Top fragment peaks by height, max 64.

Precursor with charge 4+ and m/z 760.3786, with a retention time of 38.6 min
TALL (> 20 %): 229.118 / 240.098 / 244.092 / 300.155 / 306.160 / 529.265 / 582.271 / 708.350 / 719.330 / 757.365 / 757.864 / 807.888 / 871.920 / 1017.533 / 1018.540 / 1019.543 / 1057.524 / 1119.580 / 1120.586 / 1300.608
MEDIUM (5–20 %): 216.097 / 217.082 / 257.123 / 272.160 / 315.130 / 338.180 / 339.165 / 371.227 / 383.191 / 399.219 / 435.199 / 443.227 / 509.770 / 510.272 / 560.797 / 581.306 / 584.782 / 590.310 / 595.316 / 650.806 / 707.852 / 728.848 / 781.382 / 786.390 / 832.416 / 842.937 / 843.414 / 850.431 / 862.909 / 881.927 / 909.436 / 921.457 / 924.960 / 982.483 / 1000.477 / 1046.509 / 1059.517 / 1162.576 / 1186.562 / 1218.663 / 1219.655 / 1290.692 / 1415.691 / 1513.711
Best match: QQVKQGEQLGTVGATGGVNEPQLHFEMR, fairly high
Molecular formula: C129H208N40O43S | Calculated monoisotopic mass: 3037.5040 Da | Mass error: -6.1 ppm | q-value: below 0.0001 | From protein: Cell division protein DipM (dipM, A0A0H3C9Q9) | Protein positions: 562-589 | Organism: Caulobacter vibrioides
Interpreted peaks: TGG internal = 216.097, b(2)-17 = 240.098, NE internal = 244.092, b(2) = 257.123, LGT internal = 272.160, y(2) = 306.160, QGE internal = 315.130, b(3)-18 = 338.180, b(3)-17 = 339.165, LGTV internal = 371.227, y(3) = 435.199, KQGE internal = 443.227, y(8)^2 = 529.265, y(4) = 582.271, y(9)-18^2 = 584.782, b(11)-18^2 = 590.310, b(5)-17 = 595.316, y(10)^2 = 650.806, y(5) = 719.330, y(12)^2 = 728.848, y(13)^2 = 757.365, y(13)^2 M+1 = 757.864, b(7)-17 = 781.382, y(14)^2 = 807.888, y(6) = 832.416, y(15)^2 = 843.414, y(16)-18^2 = 862.909, y(16)^2 = 871.920, b(8)-17 = 909.436, y(17)^2 = 921.457, b(20)-18^2 = 982.483, y(19)^2 = 1000.477, y(8) = 1057.524, y(9) = 1186.562, y(10) = 1300.608, y(13) = 1513.711

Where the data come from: Sample organism: Caulobacter vibrioides. Sample conditions: strain: NA1000 derivative; material: cells; extract: anti-FLAG co-immunoprecipitation after formaldehyde crosslinking. Proteolytic enzyme: trypsin. The instrument in this experiment was Q Exactive Plus; ions were fragmented by HCD.